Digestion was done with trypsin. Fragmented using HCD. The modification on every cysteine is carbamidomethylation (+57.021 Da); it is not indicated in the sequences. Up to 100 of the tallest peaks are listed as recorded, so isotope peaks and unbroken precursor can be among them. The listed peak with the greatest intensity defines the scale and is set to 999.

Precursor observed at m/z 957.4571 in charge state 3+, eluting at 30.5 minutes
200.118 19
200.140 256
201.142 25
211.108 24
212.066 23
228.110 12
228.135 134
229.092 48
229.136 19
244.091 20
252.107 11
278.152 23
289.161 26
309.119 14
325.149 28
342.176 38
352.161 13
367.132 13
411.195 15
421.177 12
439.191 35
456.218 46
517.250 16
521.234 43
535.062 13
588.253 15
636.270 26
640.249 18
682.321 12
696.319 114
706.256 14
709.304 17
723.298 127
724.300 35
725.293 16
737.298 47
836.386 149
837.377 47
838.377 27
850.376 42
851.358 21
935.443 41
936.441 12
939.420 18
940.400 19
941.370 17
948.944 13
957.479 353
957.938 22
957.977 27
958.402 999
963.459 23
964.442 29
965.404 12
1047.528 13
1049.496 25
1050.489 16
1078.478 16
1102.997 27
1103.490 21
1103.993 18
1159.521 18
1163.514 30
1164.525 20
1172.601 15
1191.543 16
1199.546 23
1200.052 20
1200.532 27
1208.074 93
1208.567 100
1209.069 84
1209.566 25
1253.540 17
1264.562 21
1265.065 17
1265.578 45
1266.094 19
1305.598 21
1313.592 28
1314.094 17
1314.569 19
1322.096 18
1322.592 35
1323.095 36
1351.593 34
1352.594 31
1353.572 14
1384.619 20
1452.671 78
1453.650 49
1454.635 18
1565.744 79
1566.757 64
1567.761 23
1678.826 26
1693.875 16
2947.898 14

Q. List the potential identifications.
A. NLNNPICDNHIITSTNNVISDNEMK (firm, 99%)

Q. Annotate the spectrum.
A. 200.140 is a(2) | 201.142 is a(2) 13C | 211.108 is b(2)-17 | 228.135 is b(2) | 229.092 is internal-NN | 229.136 is b(2) 13C | 244.091 is internal-NE | 252.107 is internal-NH | 278.152 is y(2) | 325.149 is b(3)-17 | 342.176 is b(3) | 439.191 is b(4)-17 | 456.218 is b(4) | 521.234 is y(4) | 588.253 is b(10)-17^2+ | 636.270 is y(5) | 706.256 is y(6)-17 | 723.298 is y(6) | 724.300 is y(6) 13C | 737.298 is internal-PICDNH | 836.386 is y(7) | 935.443 is y(8) | 936.441 is y(8) 13C | 1049.496 is y(9) | 1102.997 is y(19)^2+ | 1103.490 is y(19)^2+ 13C | 1103.993 is y(19)^2+ 13C2 | 1159.521 is y(20)^2+ | 1163.514 is y(10) | 1164.525 is y(10) 13C | 1199.546 is y(21)-17^2+ | 1200.052 is y(21)-17^2+ 13C | 1208.074 is y(21)^2+ | 1208.567 is y(21)^2+ 13C | 1209.069 is y(21)^2+ 13C2 | 1209.566 is y(21)^2+ 13C3 | 1264.562 is y(11) | 1305.598 is b(11) | 1313.592 is y(23)-17^2+ | 1314.094 is y(23)-17^2+ 13C | 1322.096 is y(23)^2+ | 1322.592 is y(23)^2+ 13C | 1323.095 is y(23)^2+ 13C2 | 1351.593 is y(12) | 1352.594 is y(12) 13C | 1452.671 is y(13) | 1565.744 is y(14) | 1566.757 is y(14) 13C | 1567.761 is y(14) 13C2 | 1678.826 is y(15)

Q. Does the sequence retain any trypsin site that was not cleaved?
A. It has none.